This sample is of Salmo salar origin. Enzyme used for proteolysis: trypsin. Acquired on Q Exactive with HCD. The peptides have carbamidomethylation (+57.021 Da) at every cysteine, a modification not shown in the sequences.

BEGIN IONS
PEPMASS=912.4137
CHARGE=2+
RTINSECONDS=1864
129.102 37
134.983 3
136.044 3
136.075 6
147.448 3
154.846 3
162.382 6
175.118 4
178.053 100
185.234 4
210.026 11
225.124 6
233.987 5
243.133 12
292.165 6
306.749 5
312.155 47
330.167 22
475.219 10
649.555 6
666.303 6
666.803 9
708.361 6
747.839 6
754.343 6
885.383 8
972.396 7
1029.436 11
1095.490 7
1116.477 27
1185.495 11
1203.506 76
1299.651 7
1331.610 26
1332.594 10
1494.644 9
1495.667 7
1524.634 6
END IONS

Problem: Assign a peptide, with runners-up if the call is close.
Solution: [+42.0106]-SISYKSSGSMSGGFGSSR (99%)

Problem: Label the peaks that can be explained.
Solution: y13 (1203.506) | b3-H2O (312.155) | y12 (1116.477) | y14 (1331.610) | b3 (330.167) | b2 (243.133) | y11 (1029.436) | y13-H2O (1185.495) | b4-H2O (475.219) | y15 (1494.644) | y14(2+) M+1 (666.803) | y9 (885.383) | b2-H2O (225.124) | y8 (754.343) | int(YK) (292.165) | b6 (708.361) | imm. Y (136.075) | y15(2+) (747.839) | y14(2+) (666.303) | y1 (175.118)